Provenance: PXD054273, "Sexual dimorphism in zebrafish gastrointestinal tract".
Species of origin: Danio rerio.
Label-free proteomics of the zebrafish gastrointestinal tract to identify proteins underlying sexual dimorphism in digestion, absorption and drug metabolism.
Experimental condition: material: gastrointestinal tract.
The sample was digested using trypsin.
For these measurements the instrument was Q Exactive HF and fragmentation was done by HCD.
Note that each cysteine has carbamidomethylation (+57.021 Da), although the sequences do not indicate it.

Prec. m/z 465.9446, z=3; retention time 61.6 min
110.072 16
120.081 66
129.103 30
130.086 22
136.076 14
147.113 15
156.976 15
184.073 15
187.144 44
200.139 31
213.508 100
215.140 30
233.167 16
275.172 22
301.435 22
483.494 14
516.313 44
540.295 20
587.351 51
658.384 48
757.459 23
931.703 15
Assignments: [(587.351, "y(6)"), (658.384, "y(7)"), (516.313, "y(5)"), (187.144, "a(2)"), (215.140, "b(2)"), (129.103, "y(1)-H2O"), (757.459, "y(8)"), (130.086, "y(1)-NH3"), (275.172, "y(2)"), (540.295, "b(5)"), (147.113, "y(1)")]
Leading candidate: TLIDPVVAAGALQK 99%
Modifications: none | Calculated monoisotopic mass: 1394.8133 Da | Precursor mass error: -1.0 ppm | Explained intensity: 52% | From protein: Sialidase-1 (neu1, Q1LWP9) | Order taken from the database: T1-L2, I3-P5, G10-L12